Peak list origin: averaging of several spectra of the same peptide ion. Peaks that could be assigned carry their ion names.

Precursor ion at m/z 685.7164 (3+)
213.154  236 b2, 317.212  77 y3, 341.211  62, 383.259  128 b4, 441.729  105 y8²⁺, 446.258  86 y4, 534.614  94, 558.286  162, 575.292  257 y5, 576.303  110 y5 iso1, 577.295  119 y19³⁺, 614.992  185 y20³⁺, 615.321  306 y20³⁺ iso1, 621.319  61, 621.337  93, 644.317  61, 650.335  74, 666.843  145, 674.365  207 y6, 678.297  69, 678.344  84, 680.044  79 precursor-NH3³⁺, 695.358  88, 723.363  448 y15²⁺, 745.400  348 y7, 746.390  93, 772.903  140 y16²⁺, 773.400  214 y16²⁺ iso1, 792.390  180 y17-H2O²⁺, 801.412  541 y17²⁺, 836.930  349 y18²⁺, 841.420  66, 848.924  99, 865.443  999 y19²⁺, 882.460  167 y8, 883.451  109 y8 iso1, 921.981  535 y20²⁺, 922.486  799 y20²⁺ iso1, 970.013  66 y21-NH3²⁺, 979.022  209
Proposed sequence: VIIGAGVGGHGAALHAVEEGLK
Estimated confidence: 99%
Formula: C91H151N27O27; Matched intensity: 82%; Bonds covered: 12 of 21; Order taken from the database: V1-I2, G8-L14, G20-K22

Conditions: Source species: Zea mays. Fragmentation = CID.